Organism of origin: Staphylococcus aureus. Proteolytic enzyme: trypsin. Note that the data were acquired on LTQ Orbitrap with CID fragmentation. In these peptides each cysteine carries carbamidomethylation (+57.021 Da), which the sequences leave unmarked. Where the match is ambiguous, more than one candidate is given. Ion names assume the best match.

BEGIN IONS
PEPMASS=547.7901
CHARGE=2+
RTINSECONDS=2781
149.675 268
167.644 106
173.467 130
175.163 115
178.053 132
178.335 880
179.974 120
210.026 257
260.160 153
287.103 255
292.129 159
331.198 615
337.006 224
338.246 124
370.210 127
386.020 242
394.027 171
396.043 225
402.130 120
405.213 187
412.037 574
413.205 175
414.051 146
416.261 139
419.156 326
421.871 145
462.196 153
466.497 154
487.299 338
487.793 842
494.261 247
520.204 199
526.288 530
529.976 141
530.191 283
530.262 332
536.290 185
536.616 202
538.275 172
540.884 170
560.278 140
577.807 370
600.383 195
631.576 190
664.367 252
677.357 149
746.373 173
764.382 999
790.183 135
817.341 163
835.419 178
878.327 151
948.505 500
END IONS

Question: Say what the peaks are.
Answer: y(2) +IQ 260.160 | y(3) +A 331.198 | y(4) +Y 494.261 | y(6) +LG 664.367 | b(7) 764.382 | b(8) +A 835.419 | b(9) +I 948.505 | b(4)-H2O 413.205 | b(5)-H2O 526.288 | b(7)-H2O 746.373 | internal-GYA 292.129 | internal-LGYA 405.213

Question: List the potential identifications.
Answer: DITTLGYAIQ
Chance of being right: 99%

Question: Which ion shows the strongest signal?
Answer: Identity of m/z 764.382: b(7) - the first 7 residues (DITTLGY), charge 1+.

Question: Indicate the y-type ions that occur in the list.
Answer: y2, y3, y4 and y6.

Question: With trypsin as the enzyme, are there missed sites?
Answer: No, none.